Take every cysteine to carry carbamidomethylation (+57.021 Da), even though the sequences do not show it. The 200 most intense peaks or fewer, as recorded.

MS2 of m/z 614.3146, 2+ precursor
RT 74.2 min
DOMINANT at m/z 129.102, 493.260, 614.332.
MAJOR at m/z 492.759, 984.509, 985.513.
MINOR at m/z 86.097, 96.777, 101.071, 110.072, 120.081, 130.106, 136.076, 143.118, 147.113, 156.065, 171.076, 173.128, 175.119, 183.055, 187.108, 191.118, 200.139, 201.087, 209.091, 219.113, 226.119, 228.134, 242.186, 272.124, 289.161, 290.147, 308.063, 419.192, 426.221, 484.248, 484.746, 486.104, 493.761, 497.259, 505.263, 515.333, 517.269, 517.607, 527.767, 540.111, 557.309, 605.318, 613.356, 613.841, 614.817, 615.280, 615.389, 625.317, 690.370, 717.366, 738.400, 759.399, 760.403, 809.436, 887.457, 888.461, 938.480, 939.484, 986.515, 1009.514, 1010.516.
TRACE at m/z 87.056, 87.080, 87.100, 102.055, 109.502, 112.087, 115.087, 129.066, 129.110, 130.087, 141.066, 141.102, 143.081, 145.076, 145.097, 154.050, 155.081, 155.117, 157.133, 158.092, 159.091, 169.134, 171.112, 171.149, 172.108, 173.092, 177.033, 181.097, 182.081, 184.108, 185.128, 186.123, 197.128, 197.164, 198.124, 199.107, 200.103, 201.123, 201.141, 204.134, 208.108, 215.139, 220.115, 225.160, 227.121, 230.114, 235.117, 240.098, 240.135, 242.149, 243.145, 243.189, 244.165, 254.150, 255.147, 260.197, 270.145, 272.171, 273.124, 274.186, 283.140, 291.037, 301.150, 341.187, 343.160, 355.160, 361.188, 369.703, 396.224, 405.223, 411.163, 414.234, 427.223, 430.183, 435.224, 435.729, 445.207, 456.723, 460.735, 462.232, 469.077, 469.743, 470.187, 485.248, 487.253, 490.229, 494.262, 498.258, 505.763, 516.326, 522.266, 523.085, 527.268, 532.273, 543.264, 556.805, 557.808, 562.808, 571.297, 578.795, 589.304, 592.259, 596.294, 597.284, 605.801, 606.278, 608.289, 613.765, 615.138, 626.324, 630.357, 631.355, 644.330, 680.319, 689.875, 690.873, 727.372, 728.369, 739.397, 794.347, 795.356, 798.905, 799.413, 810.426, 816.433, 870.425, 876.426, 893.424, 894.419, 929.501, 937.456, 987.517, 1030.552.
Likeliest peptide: AFAEAIQAHGGR (99%)
Modified residues: none; Elemental formula: C53H82N18O16; Precursor mass error: -0.8 ppm; Share of listed intensity explained: 23%; Order not shown by the fragments: none
Explained peaks:
L/I immonium 86.097
L/I immonium iso1 87.100
Q immonium 101.071
E immonium 102.055
H immonium 110.072
R-NH3 immonium 112.087
F immonium 120.081
y1-NH3 158.092
y1 175.119
a2 191.118
b2 219.113
b2 iso1 220.115
internal AEA 272.124
y3 289.161
b3 290.147
y7-NH3++ 361.188
y7++ 369.703
y8++ 405.223
b4 419.192
y4 426.221
y4 iso1 427.223
y9-H2O++ 460.735
a5 462.232
y9++ 469.743
b5 490.229
y5 497.259
y5 iso1 498.258
y10++ 505.263
y10++ iso1 505.763
y11++ 578.795
precursor-NH3++ 605.801
y6-NH3 608.289
y6 625.317
y6 iso1 626.324
y7 738.400
y7 iso1 739.397
y8 809.436
y9 938.480
y9 iso1 939.484
y10 1009.514
y10 iso1 1010.516

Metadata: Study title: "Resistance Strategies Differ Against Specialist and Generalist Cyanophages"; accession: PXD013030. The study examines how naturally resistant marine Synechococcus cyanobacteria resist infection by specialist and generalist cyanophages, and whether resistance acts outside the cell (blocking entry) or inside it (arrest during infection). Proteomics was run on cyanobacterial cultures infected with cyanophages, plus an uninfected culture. Digested with trypsin. The spectra come from Q Exactive, and fragmentation was by HCD.